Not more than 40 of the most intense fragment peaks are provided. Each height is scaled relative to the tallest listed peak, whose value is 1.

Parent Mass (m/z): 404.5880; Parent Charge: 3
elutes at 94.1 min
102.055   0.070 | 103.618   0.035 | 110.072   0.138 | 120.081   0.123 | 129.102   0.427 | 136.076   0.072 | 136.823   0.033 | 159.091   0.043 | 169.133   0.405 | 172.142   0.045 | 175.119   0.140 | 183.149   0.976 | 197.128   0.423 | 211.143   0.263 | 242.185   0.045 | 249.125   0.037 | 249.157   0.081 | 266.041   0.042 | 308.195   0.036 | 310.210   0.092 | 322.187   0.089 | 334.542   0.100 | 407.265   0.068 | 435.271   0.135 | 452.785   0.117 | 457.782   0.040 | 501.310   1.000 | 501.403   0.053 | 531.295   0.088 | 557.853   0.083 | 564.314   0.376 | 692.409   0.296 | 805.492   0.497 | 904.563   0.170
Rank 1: PIPVIKEIFR, 35%; PLPVLKEIFR, 30%; PIPVLKEIFR, 30%
The I/L forms fit the peaks equally well.
Neutral mass: 1210.742 Da
What each peak is (first sequence):
501.310 → y8^2
183.149 → a2
805.492 → y6
197.128 → internal PV
169.133 → internal PV-28
564.314 → y4
692.409 → y5
211.143 → b2
904.563 → y7
175.119 → y1
435.271 → y3
120.081 → immonium F
452.785 → y7^2
334.542 → y8^3
310.210 → internal IPV
322.187 → y2
557.853 → y9^2
102.055 → immonium E
407.265 → b4
242.185 → internal IK
308.195 → b3

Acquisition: Metaproteomic survey of 17 fermented foods, each analysed in triplicate, to measure how much microbial protein contributes to the food proteome. This subset holds three tempeh runs. The sample: material: tempeh; extract: SDS lysate, S-Trap tryptic peptides. Digestion: trypsin. Setup: Orbitrap Exploris 480, HCD.